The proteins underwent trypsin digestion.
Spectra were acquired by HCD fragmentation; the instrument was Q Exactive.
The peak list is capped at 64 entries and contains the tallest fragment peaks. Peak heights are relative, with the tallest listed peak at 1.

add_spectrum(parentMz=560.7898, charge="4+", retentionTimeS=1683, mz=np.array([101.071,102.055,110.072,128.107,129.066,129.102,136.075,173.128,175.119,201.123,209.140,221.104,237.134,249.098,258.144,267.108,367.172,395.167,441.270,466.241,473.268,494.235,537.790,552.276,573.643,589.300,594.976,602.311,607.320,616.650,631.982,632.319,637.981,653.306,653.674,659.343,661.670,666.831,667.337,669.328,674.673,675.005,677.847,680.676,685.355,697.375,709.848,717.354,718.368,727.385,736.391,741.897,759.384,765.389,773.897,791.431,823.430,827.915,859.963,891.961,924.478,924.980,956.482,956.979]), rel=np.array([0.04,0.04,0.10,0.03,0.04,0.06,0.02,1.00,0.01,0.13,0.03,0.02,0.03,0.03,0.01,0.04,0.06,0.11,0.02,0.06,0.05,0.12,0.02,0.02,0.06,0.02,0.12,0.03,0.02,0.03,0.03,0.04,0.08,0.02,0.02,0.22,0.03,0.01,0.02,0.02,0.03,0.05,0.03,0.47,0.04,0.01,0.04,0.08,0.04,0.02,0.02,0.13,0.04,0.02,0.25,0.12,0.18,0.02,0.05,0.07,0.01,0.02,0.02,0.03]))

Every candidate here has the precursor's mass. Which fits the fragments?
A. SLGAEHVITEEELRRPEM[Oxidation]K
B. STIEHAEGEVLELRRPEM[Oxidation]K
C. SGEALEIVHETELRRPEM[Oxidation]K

A

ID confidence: confident, 99%
Explained peaks: 101.071 int(GA-CO), 102.055 imm(E), 110.072 imm(H), 129.066 int(GA), 129.102 y1-H2O+, 173.128 a2+, 201.123 b2+, 209.140 int(HV-CO), 237.134 int(HV), 249.098 int(EH-H2O), 258.144 b3+, 267.108 int(EH), 395.167 int(GAEH), 441.270 y7-CH4SO++, 473.268 y7++, 537.790 y8++, 594.976 y14+++, 602.311 y9++, 661.670 y16+++, 666.831 y10++, 667.337 y10++ isotope, 680.676 y17+++, 685.355 y11-CH4SO++, 717.354 y11++, 718.368 y18+++, 741.897 y12-CH4SO++, 765.389 y12-NH3++, 773.897 y12++, 791.431 y13-CH4SO++, 823.430 y13++, 859.963 y14-CH4SO++, 891.961 y14++, 924.478 y15-CH4SO++, 924.980 y15-CH4SO++ isotope, 956.482 y15++, 956.979 y15++ isotope